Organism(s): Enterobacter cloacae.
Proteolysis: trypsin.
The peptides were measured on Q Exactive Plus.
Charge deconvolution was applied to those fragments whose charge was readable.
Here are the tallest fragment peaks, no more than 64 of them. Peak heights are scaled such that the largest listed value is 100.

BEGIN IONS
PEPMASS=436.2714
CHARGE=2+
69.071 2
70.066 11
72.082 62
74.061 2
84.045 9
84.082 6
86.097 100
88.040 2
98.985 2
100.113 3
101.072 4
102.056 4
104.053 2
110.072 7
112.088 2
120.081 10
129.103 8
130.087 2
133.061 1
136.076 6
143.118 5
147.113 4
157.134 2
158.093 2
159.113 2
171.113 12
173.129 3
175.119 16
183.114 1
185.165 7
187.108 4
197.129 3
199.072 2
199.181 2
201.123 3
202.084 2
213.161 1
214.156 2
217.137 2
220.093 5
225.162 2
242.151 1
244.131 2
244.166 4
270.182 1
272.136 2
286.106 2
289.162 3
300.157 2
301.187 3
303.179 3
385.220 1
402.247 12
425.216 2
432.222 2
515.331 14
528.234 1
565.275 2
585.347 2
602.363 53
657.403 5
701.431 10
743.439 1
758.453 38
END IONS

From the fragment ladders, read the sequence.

Since the precursor at m/z 436.2714 has charge 2+, its neutral mass is 870.528 Da.

y ions: C-terminus first, starting mass water plus a proton (19.018):
y1 175.119: +156.101 = R
y2 289.162: +114.043 = N
y3 402.247: +113.085 = L/I
y4 515.331: +113.084 = L/I
y5 602.363: +87.032 = S
y6 701.431: +99.068 = V
y7 758.453: +57.022 = G
MH+ - last y ion: 113.08 = L/I

We read the b series from the N-terminus, starting from a proton (1.007):
b2 171.113: +170.106 = tentatively A + V, or G + L/I, order unknown
b3 270.182: +99.069 = V

The peptide comes out as LGVSLLNR, calculated mass 870.529 Da. The steps do not tell L from I, so the letters chosen there are not shown by the ladders.

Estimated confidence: confident, 99%
Interpreted peaks: V immonium 72.082, L/I immonium 86.097, R-NH3 immonium 112.088, a2 143.118, y1-NH3 158.093, internal-VS-CO 159.113, b2 171.113, internal-SL-CO 173.129, y1 175.119, internal-SL-H2O 183.114, internal-VS 187.108, internal-SL 201.123, internal-GVS 244.131, b3 270.182, y2-NH3 272.136, y2 289.162, y3-NH3 385.220, y3 402.247, y4 515.331, y5 602.363, y6 701.431, y7 758.453